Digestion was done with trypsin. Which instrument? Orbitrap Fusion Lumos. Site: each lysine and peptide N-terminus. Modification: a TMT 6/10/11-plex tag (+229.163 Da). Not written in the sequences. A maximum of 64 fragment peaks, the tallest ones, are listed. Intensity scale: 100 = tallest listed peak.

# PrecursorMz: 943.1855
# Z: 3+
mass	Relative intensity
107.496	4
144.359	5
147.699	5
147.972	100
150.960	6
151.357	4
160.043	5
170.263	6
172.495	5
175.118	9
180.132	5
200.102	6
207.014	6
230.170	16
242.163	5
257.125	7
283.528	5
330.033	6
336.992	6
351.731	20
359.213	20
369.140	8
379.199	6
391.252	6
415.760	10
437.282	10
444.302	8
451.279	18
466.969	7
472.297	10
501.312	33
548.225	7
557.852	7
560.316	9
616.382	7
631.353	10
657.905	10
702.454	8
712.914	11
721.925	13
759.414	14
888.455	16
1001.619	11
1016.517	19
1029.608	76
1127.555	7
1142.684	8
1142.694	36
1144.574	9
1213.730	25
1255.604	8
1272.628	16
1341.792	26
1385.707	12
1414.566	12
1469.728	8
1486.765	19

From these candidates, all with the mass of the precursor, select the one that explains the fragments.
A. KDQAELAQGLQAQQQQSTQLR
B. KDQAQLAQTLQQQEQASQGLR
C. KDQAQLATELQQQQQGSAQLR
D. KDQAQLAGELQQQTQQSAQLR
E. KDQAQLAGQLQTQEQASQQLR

B, namely KDQAQLAQTLQQQEQASQGLR. Matches (b and y ions) = 5 for A, 19 for B, 11 for C, 8 for D and 9 for E.

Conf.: confident, 99%
Annotated peaks:
- b5, 1029.608
- b6, 1142.694
- b8, 1341.792
- b7, 1213.730
- b2²⁺, 351.731
- y9, 1016.517
- y13, 1486.765
- b4²⁺, 451.279
- tag ion, 230.170
- y8, 888.455
- y11, 1272.628
- y7, 759.414
- b9²⁺, 721.925
- y12, 1385.707
- b9-H2O²⁺, 712.914
- a5, 1001.619
- y6, 631.353
- b3²⁺, 415.760
- y1, 175.118
- y10, 1144.574
- y5, 560.316
- y11-NH3, 1255.604
- b2, 702.454
- y13-NH3, 1469.728
- y10-NH3, 1127.555
- int. QQ, 257.125
- int. QA, 200.102